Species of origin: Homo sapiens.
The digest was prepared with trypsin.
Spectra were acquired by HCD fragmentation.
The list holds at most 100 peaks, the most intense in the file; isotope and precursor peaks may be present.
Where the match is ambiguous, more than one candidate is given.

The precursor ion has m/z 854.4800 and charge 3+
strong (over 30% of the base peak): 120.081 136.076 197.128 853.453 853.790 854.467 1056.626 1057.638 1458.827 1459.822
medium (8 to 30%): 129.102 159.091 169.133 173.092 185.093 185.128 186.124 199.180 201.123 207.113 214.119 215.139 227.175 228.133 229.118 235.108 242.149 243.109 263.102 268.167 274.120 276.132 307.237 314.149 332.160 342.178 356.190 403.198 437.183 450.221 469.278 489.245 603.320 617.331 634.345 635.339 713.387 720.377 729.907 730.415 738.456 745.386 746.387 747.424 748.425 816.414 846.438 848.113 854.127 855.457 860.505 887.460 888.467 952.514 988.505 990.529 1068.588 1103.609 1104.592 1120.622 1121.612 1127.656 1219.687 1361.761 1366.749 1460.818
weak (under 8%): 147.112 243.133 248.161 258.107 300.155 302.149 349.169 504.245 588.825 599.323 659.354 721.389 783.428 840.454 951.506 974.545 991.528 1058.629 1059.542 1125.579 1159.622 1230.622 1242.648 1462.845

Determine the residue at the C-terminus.
Lysine (K)

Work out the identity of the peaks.
120.081 -> F immonium, 129.102 -> y1-H2O, 147.112 -> y1, 173.092 -> b2, 268.167 -> internal APV, 302.149 -> b3-H2O, 314.149 -> internal PSF-H2O, 332.160 -> internal PSF, 349.169 -> y3, 356.190 -> internal LQN, 403.198 -> b4-H2O, 450.221 -> y4, 469.278 -> internal LLQN, 504.245 -> b5-H2O, 617.331 -> b6-H2O, 634.345 -> y6, 635.339 -> b6, 721.389 -> y14-NH3²⁺, 729.907 -> y14²⁺, 730.415 -> b7-H2O, 747.424 -> y7, 748.425 -> y7 13C, 860.505 -> y8, 990.529 -> b9, 991.528 -> b9 13C, 1056.626 -> y10, 1057.638 -> y10 13C, 1103.609 -> b10, 1127.656 -> y11, 1361.761 -> y13, 1458.827 -> y14, 1459.822 -> y14 13C, 1460.818 -> y14 13C2

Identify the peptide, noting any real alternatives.
ATFTTLLQNIPSFAPVLLLATSDK, 99%

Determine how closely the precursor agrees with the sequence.
Using the theoretical m/z of 854.4790, one obtains an error of +1.1 ppm.